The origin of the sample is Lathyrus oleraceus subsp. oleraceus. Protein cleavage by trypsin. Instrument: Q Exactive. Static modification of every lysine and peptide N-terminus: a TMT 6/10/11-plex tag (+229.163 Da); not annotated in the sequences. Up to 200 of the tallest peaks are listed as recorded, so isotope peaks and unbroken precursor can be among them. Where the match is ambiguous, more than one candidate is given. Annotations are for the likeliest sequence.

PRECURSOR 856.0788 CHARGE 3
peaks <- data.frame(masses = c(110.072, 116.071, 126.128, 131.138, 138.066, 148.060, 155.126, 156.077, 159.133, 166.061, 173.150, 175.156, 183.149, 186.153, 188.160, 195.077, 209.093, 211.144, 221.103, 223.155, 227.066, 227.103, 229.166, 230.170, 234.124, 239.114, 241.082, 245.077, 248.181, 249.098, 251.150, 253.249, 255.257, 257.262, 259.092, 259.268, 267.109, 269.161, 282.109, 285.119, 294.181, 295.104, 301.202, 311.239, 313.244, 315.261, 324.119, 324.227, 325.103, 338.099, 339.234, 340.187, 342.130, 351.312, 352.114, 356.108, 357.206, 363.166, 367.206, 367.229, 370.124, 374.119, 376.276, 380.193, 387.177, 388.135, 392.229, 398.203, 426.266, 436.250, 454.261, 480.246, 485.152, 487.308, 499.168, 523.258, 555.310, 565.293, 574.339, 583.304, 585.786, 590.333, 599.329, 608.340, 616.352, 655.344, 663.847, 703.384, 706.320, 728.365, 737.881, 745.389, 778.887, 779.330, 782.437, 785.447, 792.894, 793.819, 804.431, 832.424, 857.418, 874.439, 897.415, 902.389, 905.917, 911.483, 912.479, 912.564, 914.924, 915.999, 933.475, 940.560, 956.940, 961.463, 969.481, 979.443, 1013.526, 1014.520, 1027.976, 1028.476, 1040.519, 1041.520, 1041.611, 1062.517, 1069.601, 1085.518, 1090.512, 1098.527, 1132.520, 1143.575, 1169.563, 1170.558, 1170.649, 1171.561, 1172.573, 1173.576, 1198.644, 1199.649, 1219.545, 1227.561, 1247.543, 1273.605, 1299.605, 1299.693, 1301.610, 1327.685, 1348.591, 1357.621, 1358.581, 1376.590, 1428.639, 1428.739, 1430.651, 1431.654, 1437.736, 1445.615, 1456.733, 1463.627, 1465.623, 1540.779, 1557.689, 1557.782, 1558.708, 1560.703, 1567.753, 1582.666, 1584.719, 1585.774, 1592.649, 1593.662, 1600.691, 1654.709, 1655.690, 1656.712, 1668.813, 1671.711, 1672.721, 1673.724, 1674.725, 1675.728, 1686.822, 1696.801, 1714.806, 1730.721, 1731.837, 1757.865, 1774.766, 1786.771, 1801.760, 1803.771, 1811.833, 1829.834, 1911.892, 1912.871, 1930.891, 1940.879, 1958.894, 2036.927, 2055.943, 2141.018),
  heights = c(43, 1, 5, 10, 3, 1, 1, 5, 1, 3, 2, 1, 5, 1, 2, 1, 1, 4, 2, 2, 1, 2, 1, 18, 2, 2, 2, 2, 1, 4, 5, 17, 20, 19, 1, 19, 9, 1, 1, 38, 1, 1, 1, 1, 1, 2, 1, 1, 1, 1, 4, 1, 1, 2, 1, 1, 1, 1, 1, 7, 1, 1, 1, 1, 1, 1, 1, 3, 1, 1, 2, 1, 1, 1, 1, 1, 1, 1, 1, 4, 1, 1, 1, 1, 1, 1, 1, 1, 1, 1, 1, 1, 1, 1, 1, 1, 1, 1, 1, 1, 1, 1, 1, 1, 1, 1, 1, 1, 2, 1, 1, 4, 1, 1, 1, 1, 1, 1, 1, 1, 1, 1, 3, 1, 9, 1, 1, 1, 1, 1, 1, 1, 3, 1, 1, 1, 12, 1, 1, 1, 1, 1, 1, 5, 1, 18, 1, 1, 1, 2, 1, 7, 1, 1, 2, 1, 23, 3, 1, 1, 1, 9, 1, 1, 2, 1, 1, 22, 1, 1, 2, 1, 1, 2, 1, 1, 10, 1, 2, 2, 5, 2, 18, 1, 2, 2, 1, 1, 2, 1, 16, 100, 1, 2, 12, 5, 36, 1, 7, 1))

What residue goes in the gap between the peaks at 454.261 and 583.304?
It works out to 129.043, which fits glutamate (E) (residue mass 129.043).

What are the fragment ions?
* 148.06 = y1
* 285.12 = y2
* 398.20 = y3
* 608.34 = y5
* 367.23 = b1
* 454.26 = b2
* 583.30 = b3
* 940.56 = b4
* 1069.60 = b5
* 1198.64 = b6
* 1327.69 = b7
* 1456.73 = b8
* 1585.77 = b9
* 1714.81 = b10
* 1829.83 = b11
* 1958.89 = b12
* 2055.94 = b13
* 1028.48 = b13^2
* 267.11 = y2-18
* 380.19 = y3-18
* 590.33 = y5-18
* 436.25 = b2-18
* 565.29 = b3-18
* 655.34 = b7-18^2
* 1567.75 = b9-18
* 1696.80 = b10-18
* 1811.83 = b11-18
* 1940.88 = b12-18
* 339.23 = a1
* 426.27 = a2
* 555.31 = a3
* 912.56 = a4
* 1041.61 = a5
* 1170.65 = a6
* 1299.69 = a7
* 1428.74 = a8
* 1557.78 = a9
* 1686.82 = a10
* 1930.89 = a12
* 183.15 = int. PL-28
* 209.09 = int. EP-18
* 211.14 = int. PL
* 223.16 = int. IH-28
* 227.07 = int. ED-18
* 227.10 = int. EP
* 241.08 = int. EE-18
* 245.08 = int. ED
* 251.15 = int. IH
* 259.09 = int. EE
* 324.12 = int. DEP-18
* 324.23 = int. PLI
* 340.19 = int. EPL
* 342.13 = int. DEP
* 356.11 = int. EED-18
* 370.12 = int. EEE-18
* 374.12 = int. EED
* 388.14 = int. EEE
* 487.31 = int. EK
* 574.34 = int. SEK
* 616.35 = int. EKE
* 703.38 = int. SEKE
* 745.39 = int. EKEE
* 110.07 = imm. H
* 230.17 = cleaved tag
* 126.13 = tag reporter
* 131.14 = tag reporter
* 1199.65 = b6 13C

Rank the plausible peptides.
* HSEKEEEEEEDEPLIHE (prob. 99%)

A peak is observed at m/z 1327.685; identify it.
The ion b7 gives the peak at m/z 1327.685; it corresponds to the first 7 residues (HSEKEEE), charge 1+.

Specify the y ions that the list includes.
y1, y2, y3 and y5.